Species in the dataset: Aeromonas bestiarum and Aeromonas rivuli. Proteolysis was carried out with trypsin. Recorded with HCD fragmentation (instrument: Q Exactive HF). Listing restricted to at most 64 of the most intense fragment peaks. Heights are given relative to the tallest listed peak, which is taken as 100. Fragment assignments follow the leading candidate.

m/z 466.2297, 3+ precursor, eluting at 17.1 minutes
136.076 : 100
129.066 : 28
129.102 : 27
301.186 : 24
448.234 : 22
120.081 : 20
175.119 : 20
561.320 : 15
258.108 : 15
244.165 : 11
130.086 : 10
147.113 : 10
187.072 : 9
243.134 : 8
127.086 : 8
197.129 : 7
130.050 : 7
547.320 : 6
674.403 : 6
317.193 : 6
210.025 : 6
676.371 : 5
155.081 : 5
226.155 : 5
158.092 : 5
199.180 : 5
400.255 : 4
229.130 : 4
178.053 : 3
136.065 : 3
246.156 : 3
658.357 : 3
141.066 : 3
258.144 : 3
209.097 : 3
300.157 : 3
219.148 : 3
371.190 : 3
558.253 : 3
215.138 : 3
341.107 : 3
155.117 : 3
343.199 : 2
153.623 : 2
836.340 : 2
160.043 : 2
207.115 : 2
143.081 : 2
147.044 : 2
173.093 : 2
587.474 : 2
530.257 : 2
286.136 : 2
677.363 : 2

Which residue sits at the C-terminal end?
Lysine, i.e. K.

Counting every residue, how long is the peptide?
Peptide length = 13 residues.

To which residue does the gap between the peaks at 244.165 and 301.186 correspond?
The separation is 57.021, consistent with glycine (G) at residue mass 57.021.

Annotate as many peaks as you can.
* 136.076 = imm Y
* 129.102 = y(1)-H2O
* 301.186 = y(3)
* 120.081 = imm F
* 244.165 = y(2)
* 130.086 = y(1)-NH3
* 147.113 = y(1)
* 187.072 = EG internal
* 127.086 = GP-CO internal
* 547.320 = y(5)
* 676.371 = y(6)
* 155.081 = GP internal
* 226.155 = y(2)-H2O
* 400.255 = y(4)
* 658.357 = y(6)-H2O
* 258.144 = b(2)
* 558.253 = b(6)
* 530.257 = a(6)

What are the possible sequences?
KEGGDAYEFVGPK, 99%

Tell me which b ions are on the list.
b2 and b6.

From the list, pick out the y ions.
y1, y2, y3, y4, y5 and y6.

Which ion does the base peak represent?
The peak at m/z 136.076 is assigned to imm Y, which represents the immonium ion of tyrosine.